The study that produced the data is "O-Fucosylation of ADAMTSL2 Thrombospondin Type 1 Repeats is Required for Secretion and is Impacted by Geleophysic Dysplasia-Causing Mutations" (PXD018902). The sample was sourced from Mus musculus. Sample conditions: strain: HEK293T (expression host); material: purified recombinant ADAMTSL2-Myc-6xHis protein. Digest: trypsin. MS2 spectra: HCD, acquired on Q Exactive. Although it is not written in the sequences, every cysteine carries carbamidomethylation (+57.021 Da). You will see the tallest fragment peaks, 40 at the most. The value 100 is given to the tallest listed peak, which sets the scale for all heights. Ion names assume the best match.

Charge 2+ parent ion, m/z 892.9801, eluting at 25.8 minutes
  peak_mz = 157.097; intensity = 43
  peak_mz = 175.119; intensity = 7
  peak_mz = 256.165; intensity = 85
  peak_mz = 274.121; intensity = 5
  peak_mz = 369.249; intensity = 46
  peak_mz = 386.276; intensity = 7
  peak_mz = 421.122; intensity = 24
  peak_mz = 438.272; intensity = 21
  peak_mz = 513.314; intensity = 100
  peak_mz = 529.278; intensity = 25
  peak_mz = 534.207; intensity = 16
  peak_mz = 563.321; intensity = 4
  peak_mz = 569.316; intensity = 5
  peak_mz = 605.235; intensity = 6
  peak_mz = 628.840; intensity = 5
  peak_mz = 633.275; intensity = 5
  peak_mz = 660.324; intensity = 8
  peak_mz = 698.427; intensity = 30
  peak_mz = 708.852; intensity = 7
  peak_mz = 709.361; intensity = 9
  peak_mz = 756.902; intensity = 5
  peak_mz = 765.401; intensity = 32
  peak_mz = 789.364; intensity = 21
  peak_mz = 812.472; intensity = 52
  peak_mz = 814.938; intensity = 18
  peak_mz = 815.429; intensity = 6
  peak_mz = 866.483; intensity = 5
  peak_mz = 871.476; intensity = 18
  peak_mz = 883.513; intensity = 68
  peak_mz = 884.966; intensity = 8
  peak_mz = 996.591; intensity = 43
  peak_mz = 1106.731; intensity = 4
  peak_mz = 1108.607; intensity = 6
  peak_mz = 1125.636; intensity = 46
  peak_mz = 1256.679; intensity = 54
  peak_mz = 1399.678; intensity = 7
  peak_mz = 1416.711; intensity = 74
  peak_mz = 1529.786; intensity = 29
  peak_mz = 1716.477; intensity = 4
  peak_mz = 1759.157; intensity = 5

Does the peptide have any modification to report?
Yes. Modification list: carbamylation on the N-terminus.

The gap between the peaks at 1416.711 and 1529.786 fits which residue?
The distance between the peaks is 113.075, which fits the residue mass of leucine or isoleucine (L/I), 113.084.

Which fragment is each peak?
513.31: y4, 256.17: b2, 1416.71: y12, 883.51: y8, 1256.68: y11, 812.47: y7, 369.25: b3, 1125.64: y10, 157.10: b1, 996.59: y9, 765.40: y13^2, 698.43: y6, 1529.79: y13, 529.28: b4, 421.12: internal CME, 789.36: b6, 814.94: y14^2, 534.21: internal LCME, 660.32: b5, 708.85: y12^2, 175.12: y1, 1399.68: y12-NH3, 1108.61: y10-NH3, 866.48: y8-NH3, 628.84: y11^2, 274.12: internal LC, 563.32: y10^2

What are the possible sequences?
(carb)-LVLCMELANGKPQIR (90%)

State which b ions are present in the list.
b1, b2, b3, b4, b5 and b6.